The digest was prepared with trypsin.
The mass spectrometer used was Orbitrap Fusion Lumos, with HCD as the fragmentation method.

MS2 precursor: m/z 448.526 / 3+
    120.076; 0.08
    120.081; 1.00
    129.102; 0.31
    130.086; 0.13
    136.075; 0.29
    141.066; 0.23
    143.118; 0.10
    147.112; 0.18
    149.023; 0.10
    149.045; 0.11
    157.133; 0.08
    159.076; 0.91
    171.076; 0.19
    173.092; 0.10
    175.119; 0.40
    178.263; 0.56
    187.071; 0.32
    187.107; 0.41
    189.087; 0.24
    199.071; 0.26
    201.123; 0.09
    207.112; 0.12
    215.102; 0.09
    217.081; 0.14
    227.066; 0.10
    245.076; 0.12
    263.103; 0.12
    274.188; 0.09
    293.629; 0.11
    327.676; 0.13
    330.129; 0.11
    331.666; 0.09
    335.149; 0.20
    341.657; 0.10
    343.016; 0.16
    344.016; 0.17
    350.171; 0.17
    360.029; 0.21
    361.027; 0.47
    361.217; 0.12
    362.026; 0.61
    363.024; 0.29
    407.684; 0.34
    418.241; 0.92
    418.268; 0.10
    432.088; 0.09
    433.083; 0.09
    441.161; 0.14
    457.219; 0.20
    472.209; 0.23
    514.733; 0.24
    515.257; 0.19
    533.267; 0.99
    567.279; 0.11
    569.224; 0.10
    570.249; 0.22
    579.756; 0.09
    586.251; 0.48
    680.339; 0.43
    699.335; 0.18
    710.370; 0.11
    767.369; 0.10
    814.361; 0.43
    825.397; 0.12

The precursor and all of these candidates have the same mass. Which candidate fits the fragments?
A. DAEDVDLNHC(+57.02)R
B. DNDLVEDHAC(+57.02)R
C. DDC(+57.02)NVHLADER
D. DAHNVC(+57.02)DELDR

Best fit: A
Matched b and y fragment ions: 12 for A, 2 for B, 1 for C and 2 for D.

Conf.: almost certain
Assignments: 159.076 [a2] | 175.119 [y1] | 187.071 [b2] | 293.629 [y4++] | 330.129 [internal DVD] | 335.149 [y2] | 341.657 [y5-NH3++] | 350.171 [y5++] | 407.684 [y6++] | 457.219 [y7++] | 472.209 [y3] | 514.733 [y8++] | 569.224 [y4-NH3] | 570.249 [y9-H2O++] | 586.251 [y4] | 699.335 [y5] | 814.361 [y6]